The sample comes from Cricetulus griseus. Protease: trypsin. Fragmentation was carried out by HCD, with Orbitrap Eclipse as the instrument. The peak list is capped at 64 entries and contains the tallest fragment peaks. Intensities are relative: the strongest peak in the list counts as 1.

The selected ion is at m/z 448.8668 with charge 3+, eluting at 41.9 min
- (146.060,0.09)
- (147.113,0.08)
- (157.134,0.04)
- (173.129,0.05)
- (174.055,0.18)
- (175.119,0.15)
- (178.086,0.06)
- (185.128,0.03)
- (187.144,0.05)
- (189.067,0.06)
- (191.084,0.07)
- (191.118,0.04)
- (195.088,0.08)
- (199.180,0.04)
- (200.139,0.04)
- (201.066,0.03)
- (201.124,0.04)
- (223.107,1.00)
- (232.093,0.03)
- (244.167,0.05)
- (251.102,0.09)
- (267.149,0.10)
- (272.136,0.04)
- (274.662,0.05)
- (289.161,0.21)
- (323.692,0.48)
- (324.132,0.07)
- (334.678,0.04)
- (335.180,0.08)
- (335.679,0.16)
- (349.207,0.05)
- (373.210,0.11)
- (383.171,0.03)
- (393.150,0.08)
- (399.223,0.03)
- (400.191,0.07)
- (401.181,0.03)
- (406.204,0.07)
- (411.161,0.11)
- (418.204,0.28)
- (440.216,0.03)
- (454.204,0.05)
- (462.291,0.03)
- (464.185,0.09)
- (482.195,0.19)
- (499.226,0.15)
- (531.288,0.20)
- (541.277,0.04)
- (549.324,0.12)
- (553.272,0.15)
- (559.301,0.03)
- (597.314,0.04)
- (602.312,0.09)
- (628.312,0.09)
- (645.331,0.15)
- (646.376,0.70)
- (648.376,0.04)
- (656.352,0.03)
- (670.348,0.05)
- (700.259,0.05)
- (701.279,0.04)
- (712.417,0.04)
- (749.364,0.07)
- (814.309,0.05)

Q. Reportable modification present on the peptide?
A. Yes: dioxidation on W6.

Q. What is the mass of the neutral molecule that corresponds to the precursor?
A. M = (m/z − 1.00728) × 3 = 1343.579 Da.

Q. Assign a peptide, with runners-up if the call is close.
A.
1. HGESAW[+31.9898]NLENR, probable

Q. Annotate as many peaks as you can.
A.
175.119  y(1)
195.088  b(2)
272.136  y(2)-NH3
289.161  y(2)
324.132  b(3)
393.150  b(4)-H2O
400.191  y(3)-H2O
401.181  y(3)-NH3
411.161  b(4)
418.204  y(3)
454.204  a(5)
464.185  b(5)-H2O
482.195  b(5)
531.288  y(4)
645.331  y(5)
814.309  b(7)

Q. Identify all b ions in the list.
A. b2, b3, b4, b5 and b7.

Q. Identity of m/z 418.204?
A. At m/z 418.204: y(3), corresponding to the last 3 residues (ENR), charge 1+.

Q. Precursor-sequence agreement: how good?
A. Theoretical m/z = 448.8691, thus error = -5.1 ppm.